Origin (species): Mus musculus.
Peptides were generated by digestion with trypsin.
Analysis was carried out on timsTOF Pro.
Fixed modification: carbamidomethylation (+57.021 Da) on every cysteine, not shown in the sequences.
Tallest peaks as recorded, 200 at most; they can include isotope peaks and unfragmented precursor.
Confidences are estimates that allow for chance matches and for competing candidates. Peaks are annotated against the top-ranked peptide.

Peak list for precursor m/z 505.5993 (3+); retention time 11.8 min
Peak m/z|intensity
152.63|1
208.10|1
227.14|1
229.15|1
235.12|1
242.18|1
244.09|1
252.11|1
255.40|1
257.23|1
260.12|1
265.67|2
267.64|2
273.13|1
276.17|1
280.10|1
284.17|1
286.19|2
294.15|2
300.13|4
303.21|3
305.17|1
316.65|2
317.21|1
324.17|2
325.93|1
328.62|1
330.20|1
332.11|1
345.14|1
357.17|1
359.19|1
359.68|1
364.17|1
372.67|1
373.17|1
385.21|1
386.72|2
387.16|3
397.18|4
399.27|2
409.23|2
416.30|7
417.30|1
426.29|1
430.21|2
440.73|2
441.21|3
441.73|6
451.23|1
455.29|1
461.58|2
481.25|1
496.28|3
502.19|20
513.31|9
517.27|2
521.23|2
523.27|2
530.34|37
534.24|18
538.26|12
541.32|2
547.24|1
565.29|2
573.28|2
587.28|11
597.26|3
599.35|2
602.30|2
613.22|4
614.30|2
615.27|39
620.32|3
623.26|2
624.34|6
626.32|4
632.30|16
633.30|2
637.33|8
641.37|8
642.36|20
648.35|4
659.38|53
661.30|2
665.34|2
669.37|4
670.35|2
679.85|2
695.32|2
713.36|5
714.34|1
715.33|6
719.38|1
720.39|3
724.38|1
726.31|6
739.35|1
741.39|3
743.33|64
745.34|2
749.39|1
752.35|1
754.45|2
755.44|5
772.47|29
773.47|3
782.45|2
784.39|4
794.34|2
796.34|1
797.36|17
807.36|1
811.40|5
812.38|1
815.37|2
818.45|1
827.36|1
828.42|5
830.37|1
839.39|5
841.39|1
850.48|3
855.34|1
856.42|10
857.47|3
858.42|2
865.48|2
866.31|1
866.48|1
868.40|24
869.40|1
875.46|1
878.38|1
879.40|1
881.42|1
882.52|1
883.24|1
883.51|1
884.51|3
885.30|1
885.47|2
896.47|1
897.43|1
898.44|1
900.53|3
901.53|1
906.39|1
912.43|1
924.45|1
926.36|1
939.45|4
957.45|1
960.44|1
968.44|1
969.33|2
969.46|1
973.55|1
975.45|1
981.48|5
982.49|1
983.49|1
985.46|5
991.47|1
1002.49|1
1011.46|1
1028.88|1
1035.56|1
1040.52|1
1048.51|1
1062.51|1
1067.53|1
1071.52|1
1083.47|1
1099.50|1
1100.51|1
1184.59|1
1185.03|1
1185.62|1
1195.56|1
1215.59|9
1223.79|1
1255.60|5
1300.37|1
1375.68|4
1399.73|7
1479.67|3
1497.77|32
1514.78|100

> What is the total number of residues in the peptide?
12 residues in total.

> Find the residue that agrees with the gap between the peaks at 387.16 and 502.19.
Observed difference: 115.03. Matching residue: aspartate (D). Residue mass: 115.03.

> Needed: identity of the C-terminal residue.
Arginine (R).

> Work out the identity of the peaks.
y2 303.21 | y3 416.30 | y4 530.34 | y4^2+ 265.67 | y5 659.38 | y5^2+ 330.20 | y6 772.47 | y7 900.53 | b3 387.16 | b4 502.19 | b5 615.27 | b6 743.33 | b7 856.42 | b8 985.46 | b9 1099.50 | y2-17 286.19 | y3-17 399.27 | y4-17 513.31 | y5-18 641.37 | y5-17 642.36 | y6-18 754.45 | y6-17 755.44 | y7-18 882.52 | y7-17 883.51 | b5-18 597.26 | b6-17 726.31 | b7-17 839.39 | b8-17 968.44 | b10-17 1195.56 | a5 587.28 | a6 715.33 | a7 828.42 | int EN 244.09 | y3 iso1 417.30 | y6 iso1 773.47

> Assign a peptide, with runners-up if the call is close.
DDRDLQIENLKR
Confidence in the match: very strong, 99%

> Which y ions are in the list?
y2, y3, y4, y5, y6 and y7.

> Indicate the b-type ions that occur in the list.
b3, b4, b5, b6, b7, b8 and b9.